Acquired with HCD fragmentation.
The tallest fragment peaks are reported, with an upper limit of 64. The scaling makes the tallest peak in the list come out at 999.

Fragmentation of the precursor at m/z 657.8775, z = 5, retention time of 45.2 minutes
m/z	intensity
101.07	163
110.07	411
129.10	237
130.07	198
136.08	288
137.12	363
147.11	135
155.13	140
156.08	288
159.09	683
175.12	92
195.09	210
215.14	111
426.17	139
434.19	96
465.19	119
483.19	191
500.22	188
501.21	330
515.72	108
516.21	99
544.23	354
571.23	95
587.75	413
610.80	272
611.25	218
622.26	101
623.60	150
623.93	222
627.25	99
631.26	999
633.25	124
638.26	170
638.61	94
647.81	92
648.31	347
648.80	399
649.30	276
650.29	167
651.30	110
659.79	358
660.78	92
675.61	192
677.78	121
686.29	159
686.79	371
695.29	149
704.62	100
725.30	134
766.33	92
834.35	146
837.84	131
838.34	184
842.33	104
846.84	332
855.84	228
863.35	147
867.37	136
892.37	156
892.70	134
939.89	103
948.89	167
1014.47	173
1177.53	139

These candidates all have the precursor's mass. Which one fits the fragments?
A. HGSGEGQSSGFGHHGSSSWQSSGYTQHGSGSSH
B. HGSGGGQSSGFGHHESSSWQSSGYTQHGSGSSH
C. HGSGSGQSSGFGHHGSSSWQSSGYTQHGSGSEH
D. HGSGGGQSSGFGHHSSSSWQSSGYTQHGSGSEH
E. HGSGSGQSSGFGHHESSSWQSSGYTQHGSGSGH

Option E.

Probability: 99%
Assignments:
y13^2+ 631.26
immonium W 159.09
y12^2+ 587.75
immonium H 110.07
y14-17^2+ 686.79
y11^2+ 544.23
b18-18^2+ 846.84
y6 501.21
immonium Y 136.08
y1 156.08
b18^2+ 855.84
b7 611.25
b2 195.09
b20^3+ 675.61
b6 483.19
y7 638.26
b19^2+ 948.89
immonium Q 101.07
y14-18^2+ 686.29
y26^3+ 892.37
y14^2+ 695.29
y25^3+ 863.35
y24^3+ 834.35
b5 426.17
y9 867.37
b15^2+ 725.30
b6-18 465.19
y10^2+ 515.72
b10 842.33
b19-18^2+ 939.89
y13-18^2+ 622.26
b21^3+ 704.62
y9^2+ 434.19
b14^2+ 660.78
y8 766.33